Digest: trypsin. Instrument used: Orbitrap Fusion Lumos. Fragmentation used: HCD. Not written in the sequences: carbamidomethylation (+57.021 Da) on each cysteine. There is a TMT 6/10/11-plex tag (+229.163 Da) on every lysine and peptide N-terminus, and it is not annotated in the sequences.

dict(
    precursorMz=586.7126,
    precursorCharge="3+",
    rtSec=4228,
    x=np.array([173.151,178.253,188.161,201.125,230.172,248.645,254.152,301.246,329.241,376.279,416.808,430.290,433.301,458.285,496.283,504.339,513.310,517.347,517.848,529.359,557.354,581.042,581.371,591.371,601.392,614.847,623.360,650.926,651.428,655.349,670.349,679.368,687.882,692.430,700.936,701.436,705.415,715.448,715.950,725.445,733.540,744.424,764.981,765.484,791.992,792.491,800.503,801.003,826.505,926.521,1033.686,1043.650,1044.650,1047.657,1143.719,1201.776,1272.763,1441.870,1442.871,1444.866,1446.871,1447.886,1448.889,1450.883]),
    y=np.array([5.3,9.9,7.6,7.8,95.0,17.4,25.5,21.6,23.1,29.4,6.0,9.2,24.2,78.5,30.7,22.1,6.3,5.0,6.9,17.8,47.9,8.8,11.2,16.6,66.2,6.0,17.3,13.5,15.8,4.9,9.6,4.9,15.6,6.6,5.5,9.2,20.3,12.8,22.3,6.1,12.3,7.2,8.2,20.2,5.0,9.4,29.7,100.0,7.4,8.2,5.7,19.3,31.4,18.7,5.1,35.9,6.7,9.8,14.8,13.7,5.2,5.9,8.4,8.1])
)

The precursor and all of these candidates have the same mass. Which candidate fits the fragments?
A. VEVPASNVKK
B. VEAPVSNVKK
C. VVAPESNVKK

Final answer: A, VEVPASNVKK.

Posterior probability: 99%
Identified fragments:
- 230.17: intact tag
- 458.29: b(2)
- 601.39: y(7)(2+)
- 557.35: b(3)
- 1201.78: y(7)
- 376.28: y(1)
- 329.24: b(1)
- 301.25: a(1)
- 529.36: a(3)
- 651.43: y(8)(2+) iso1
- 650.93: y(8)(2+)
- 715.45: y(9)(2+)
- 733.54: y(2)
- 581.37: p-NH3(3+) iso1
- 430.29: a(2)
- 581.04: p-NH3(3+)
- 926.52: b(7)
- 826.51: internal-PASNVK
- 725.45: b(5)
- 416.81: y(3)(2+)
- 1033.69: y(5)
- 517.35: y(5)(2+)